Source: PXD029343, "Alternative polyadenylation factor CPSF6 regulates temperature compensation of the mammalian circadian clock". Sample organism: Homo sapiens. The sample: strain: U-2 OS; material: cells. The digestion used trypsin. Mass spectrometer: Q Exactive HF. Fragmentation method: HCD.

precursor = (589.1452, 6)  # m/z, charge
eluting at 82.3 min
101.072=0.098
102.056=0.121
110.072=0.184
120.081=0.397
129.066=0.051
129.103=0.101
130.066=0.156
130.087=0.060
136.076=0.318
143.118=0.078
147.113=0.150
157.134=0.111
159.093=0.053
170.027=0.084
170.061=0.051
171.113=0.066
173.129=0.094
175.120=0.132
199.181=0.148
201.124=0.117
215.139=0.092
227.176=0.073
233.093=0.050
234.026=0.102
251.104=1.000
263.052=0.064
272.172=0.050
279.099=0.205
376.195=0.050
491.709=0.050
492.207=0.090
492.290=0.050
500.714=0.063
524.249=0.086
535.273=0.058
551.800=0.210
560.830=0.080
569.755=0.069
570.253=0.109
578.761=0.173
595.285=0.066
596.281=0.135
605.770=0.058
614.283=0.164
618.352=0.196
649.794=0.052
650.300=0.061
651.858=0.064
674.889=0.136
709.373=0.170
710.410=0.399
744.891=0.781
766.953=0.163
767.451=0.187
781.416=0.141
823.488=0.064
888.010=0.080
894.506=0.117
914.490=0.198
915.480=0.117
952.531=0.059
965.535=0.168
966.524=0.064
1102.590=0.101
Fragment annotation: y12++ (710.410) | y10++ (618.352) | y13++ 13C (767.451) | immonium H (110.072) | b12++ (578.761) | b13++ (614.283) | y13++ (766.953) | y11++ (674.889) | y1+ (175.120) | immonium E (102.056) | b12-NH3++ (570.253) | a1+ (101.072) | b10-NH3++ (492.207) | y9++ (560.830) | y15++ (888.010) | b12-H2O++ (569.755) | y14++ (823.488) | b10++ (500.714) | b14++ 13C (650.300) | b13-NH3++ (605.770) | b14++ (649.794) | b10-H2O++ (491.709)
ID: QAPHHAADDGVGAAVTEQELLALDTIRPEHVLR [highly likely, 90%]
PTMs: none; Calculated monoisotopic mass: 3528.8073 Da; Matched intensity: 30%; Cleavages seen: 12 of 32; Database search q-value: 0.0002; Source protein: Protein unc-119 homolog B (UNC119B, A6NIH7); Location: 43-75; Organism: Homo sapiens; Precursor neutral mass: 3528.828 Da; Stretches of unproven order: Q1-G10, V11-G12, V15-Q18, T25-L32